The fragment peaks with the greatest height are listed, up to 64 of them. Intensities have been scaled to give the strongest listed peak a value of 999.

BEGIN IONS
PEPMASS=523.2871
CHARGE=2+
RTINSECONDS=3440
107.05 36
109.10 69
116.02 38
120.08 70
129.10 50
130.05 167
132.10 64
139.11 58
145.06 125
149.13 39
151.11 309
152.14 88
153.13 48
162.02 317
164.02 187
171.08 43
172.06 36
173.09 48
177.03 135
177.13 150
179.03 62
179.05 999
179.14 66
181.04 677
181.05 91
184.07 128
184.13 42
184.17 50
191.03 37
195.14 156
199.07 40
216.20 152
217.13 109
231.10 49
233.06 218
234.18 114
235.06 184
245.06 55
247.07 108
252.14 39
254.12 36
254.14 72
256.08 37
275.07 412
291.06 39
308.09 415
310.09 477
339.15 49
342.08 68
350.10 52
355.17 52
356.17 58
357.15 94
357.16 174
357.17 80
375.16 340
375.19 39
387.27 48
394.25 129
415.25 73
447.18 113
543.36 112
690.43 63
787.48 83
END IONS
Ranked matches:
1. EEPFGVIVR | 0.90
Molecular formula: C48H76N12O14
Calculated monoisotopic mass: 1044.5604 Da
Precursor error: -0.7 ppm
Share of listed intensity explained: 6%
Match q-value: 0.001
Protein match: Lysosomal alpha-glucosidase (Gaa, P70699)
Protein's organism: Mus musculus
Measured neutral mass: 1044.560 Da
Ions assigned:
y3 387.27
y5 543.36
y6 690.43
y7 787.48
y7 2+ 394.25
a2 231.10
F immonium 120.08

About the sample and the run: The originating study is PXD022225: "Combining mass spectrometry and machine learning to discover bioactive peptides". Sample origin: Mus musculus. These are peptides measured without any protease digest. Frag. method: HCD.